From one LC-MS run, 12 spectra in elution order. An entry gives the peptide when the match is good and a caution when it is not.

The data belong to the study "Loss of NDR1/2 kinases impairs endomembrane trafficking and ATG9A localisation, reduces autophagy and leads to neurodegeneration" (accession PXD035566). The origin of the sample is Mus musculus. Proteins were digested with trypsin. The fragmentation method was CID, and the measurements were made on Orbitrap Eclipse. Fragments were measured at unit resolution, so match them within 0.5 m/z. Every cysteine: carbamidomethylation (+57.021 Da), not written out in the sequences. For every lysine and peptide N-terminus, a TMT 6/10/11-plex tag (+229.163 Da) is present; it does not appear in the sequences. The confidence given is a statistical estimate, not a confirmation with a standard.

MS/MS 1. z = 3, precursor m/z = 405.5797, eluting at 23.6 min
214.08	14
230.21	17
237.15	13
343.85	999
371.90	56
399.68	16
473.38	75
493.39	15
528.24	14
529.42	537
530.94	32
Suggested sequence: unassigned
Measured neutral mass: 1213.717 Da

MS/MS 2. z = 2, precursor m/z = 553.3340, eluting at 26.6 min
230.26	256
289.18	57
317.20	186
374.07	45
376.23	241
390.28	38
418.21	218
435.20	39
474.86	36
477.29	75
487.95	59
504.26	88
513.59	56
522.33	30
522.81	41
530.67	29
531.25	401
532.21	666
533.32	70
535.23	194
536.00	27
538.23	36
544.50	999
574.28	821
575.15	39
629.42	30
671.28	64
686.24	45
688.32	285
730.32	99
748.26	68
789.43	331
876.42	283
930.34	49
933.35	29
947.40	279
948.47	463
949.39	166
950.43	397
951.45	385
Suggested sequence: unidentified
Measured neutral mass: 1104.653 Da

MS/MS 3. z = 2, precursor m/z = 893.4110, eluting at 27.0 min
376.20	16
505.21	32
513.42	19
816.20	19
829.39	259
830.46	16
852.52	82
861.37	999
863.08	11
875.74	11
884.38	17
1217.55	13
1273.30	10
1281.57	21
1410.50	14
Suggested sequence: CDTCM(+15.99)M(+15.99)NVHK (probable)
Chemical formula: C65[13C]8H122N18[15N]2O23S4
Calculated monoisotopic mass: 1784.8084 Da
Cleavages seen: 2 of 9
Measured neutral mass: 1784.807 Da
Order not fixed by the main ion series: C1-D2, T3-H9
Interpreted peaks:
m/z 376.20: y_1
m/z 505.21: b_2
m/z 1281.57: y_8
m/z 1410.50: b_9

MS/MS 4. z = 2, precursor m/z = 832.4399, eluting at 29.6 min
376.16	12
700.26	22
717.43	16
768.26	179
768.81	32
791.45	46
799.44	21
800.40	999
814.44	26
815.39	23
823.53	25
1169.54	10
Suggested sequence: unknown
Measured neutral mass: 1662.865 Da

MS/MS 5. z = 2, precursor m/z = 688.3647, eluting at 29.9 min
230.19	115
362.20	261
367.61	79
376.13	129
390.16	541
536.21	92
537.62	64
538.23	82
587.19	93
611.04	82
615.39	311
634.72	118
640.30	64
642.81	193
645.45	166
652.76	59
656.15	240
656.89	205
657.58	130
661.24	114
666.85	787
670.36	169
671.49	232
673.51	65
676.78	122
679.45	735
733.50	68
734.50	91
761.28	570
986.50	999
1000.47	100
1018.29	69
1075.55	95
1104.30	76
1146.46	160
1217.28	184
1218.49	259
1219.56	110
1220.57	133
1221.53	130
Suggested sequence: CPQPQCK (uncertain)
Measured neutral mass: 1374.715 Da
Interpreted peaks:
m/z 362.20: a_1
m/z 376.13: y_1
m/z 390.16: b_1
m/z 536.21: y_2
m/z 587.19: a_3
m/z 615.39: b_3
m/z 679.45: parent-H2O++
m/z 761.28: y_4
m/z 986.50: y_6
m/z 1000.47: b_6

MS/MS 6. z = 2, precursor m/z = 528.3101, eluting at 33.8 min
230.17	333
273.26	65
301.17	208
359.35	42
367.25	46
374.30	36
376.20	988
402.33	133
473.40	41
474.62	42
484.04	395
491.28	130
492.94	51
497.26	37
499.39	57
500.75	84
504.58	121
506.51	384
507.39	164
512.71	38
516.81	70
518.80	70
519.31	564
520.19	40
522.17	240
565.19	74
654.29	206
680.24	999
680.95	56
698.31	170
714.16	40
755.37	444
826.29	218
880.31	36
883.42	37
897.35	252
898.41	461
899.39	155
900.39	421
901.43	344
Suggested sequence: unidentified
Measured neutral mass: 1054.606 Da

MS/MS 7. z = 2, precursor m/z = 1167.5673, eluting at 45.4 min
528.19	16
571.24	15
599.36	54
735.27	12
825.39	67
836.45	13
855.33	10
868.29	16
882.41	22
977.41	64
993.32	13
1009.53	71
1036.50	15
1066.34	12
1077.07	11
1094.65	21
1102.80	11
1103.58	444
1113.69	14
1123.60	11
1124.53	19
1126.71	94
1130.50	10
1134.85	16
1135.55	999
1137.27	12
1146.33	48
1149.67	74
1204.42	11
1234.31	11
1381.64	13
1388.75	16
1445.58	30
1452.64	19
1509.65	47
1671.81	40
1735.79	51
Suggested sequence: SPNAPEGPGPAGM(+15.99)AATCM(+15.99)K (probable)
Chemical formula: C91[13C]8H162N24[15N]2O32S3
Calculated monoisotopic mass: 2333.1220 Da
Cleavages seen: 6 of 18
Measured neutral mass: 2333.120 Da
Order not fixed by the main ion series: P2-A4, P5-E6, P8-G9, P10-A11, G12-K19
Interpreted peaks:
m/z 599.36: b_4
m/z 825.39: b_6
m/z 882.41: b_7
m/z 1009.53: y_18++
m/z 1036.50: b_9
m/z 1130.50: y_8
m/z 1509.65: y_13
m/z 1735.79: y_15

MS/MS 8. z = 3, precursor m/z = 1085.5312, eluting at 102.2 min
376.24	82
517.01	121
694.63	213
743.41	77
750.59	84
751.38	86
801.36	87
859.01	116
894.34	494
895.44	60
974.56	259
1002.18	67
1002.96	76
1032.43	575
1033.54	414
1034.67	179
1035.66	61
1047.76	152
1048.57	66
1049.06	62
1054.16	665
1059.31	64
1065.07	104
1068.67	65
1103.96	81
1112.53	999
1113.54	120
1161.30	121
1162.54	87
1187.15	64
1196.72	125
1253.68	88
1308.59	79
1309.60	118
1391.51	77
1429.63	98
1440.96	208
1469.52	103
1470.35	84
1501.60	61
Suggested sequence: none found
Measured neutral mass: 3253.572 Da

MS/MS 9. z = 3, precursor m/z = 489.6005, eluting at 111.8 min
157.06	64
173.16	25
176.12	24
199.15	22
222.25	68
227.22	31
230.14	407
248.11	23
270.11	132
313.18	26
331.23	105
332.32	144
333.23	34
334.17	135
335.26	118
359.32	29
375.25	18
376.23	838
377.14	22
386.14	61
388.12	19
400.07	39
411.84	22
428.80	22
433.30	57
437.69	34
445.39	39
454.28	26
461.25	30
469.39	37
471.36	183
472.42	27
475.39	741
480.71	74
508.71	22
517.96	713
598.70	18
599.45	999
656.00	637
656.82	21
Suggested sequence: not identified
Measured neutral mass: 1465.780 Da

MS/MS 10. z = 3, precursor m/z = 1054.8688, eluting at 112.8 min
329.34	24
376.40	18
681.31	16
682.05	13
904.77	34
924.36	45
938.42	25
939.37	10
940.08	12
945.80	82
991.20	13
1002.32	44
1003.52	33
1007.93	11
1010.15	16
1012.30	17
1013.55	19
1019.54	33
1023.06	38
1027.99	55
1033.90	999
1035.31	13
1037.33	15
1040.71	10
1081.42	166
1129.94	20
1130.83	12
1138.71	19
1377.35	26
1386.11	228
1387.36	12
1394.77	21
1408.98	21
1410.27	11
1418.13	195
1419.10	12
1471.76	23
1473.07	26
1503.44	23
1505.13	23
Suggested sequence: VPM(+15.99)NTVDFGHVTEEWRDLQSAEK (probable)
Chemical formula: C133[13C]8H218N34[15N]2O44S
Calculated monoisotopic mass: 3161.5857 Da
Cleavages seen: 4 of 22
Measured neutral mass: 3161.585 Da
Order not fixed by the main ion series: P2-D7, F8-R16, L18-K23
Interpreted peaks:
m/z 329.34: b_1
m/z 904.77: y_6
m/z 945.80: y_22+++
m/z 1019.54: y_7
m/z 1081.42: y_16++
m/z 1386.11: b_22-NH3++
m/z 1408.98: y_22-H2O++
m/z 1418.13: y_22++

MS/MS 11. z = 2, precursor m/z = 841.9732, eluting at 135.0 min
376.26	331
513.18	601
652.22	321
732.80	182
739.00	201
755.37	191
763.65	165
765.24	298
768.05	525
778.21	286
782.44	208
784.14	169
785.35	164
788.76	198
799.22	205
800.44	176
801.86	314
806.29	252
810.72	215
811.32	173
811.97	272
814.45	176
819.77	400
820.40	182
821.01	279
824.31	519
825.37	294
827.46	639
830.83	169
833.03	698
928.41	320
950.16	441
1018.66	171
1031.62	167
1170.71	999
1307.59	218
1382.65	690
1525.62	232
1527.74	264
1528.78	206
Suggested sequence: unidentified
Measured neutral mass: 1681.932 Da

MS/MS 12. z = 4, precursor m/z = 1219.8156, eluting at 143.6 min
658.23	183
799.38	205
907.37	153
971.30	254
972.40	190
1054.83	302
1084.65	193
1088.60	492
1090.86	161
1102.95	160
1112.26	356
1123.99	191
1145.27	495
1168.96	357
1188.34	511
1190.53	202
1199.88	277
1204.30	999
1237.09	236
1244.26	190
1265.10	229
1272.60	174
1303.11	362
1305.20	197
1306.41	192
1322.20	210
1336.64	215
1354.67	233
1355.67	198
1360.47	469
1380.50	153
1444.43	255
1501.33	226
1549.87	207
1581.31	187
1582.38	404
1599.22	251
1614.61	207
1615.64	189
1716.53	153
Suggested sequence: SQNVSM(+15.99)ESEVYDTPENIVHGSGSQLFDHVAECLGDFM(+15.99)EK (probable)
Chemical formula: C202[13C]8H321N51[15N]2O74S3
Calculated monoisotopic mass: 4875.2356 Da
Cleavages seen: 12 of 38
Measured neutral mass: 4875.233 Da
Order not fixed by the main ion series: S1-V4, S5-V10, Y11-D12, P14-I17, H19-D27, H28-V29, A30-E31, G34-D35, F36-K39
Interpreted peaks:
m/z 658.23: b_4
m/z 799.38: y_4
m/z 971.30: y_6
m/z 972.40: y_6 iso1
m/z 1054.83: y_26+++
m/z 1084.65: y_7
m/z 1088.60: y_27+++
m/z 1244.26: y_8
m/z 1265.10: b_32+++
m/z 1305.20: y_21++
m/z 1336.64: b_10
m/z 1354.67: y_22++
m/z 1444.43: y_10
m/z 1581.31: y_26++
m/z 1599.22: b_27++
m/z 1614.61: b_12
m/z 1615.64: b_12 iso1
m/z 1716.53: b_29++